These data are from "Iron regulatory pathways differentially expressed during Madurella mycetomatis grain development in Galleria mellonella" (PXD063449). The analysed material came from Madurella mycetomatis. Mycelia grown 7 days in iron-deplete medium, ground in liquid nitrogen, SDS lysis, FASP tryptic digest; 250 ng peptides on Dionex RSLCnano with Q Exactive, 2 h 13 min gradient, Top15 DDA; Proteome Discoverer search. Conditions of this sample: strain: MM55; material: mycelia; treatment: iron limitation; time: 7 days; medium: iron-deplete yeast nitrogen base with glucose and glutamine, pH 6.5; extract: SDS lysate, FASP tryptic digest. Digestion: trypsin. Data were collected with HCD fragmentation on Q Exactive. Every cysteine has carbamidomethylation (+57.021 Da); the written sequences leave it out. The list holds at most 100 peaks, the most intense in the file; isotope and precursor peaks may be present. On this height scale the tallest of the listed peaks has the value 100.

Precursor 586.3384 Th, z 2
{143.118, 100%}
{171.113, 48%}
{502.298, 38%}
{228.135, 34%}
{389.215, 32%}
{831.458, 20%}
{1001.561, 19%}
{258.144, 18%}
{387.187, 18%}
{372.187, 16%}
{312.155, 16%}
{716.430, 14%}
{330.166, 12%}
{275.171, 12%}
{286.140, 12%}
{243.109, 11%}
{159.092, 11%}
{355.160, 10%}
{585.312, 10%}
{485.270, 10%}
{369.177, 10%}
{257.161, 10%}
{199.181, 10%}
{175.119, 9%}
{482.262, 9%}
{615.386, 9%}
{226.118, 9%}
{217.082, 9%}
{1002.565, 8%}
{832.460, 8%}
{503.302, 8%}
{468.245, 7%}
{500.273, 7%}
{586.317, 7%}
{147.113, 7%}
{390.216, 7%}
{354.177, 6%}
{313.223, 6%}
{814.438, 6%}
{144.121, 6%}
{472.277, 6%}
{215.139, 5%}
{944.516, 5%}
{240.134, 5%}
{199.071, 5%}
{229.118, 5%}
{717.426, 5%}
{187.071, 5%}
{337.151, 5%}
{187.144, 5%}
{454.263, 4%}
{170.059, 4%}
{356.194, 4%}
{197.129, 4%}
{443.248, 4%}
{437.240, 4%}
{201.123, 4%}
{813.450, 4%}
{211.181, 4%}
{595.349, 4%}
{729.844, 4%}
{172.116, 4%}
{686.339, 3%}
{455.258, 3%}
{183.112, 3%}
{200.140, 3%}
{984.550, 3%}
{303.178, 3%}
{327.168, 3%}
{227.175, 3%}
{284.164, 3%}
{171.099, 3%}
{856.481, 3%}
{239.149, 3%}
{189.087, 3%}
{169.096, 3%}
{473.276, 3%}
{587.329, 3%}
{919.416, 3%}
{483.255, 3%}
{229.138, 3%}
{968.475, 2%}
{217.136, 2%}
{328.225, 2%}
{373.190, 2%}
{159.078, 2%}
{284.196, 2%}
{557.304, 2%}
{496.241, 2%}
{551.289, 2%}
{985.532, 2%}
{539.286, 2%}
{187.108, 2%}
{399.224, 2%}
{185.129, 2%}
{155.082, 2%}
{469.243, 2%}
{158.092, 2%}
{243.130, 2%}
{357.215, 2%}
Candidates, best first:
* AVGLDTILNQK - high
Modified residues: none
Chemical formula: C51H90N14O17
Precursor mass error: +1.2 ppm
Backbone bonds with an ion: 9 of 10
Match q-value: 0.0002
Cleavage: one end was not made by the enzyme
Fragment annotation:
a2: 143.118
b2: 171.113
y4: 502.298
b3: 228.135
y3: 389.215
y7: 831.458
y9: 1001.561
y2-NH3: 258.144
int GLDT: 387.187
y3-NH3: 372.187
int LDT-H2O: 312.155
y6: 716.430
int LDT: 330.166
y2: 275.171
int GLD: 286.140
int NQ: 243.109
y4-NH3: 485.270
y2-H2O: 257.161
int IL-CO: 199.181
y5: 615.386
int DT: 217.082
y9 13C: 1002.565
y7 13C: 832.460
y4 13C: 503.302
y1: 147.113
y3 13C: 390.216
y7-NH3: 814.438
a2 13C: 144.121
int TI: 215.139
int DT-H2O: 199.071
int LD: 229.118
y6 13C: 717.426
int TI-CO: 187.144
int LNQ: 356.194
int TI-H2O: 197.129
int LDTI: 443.248
int LD-CO: 201.123
y7-H2O: 813.450
b2 13C: 172.116
a3: 200.140
int IL: 227.175
int DT-CO: 189.087
b3 13C: 229.138
int TIL: 328.225
y3-NH3 13C: 373.190
b6-H2O: 539.286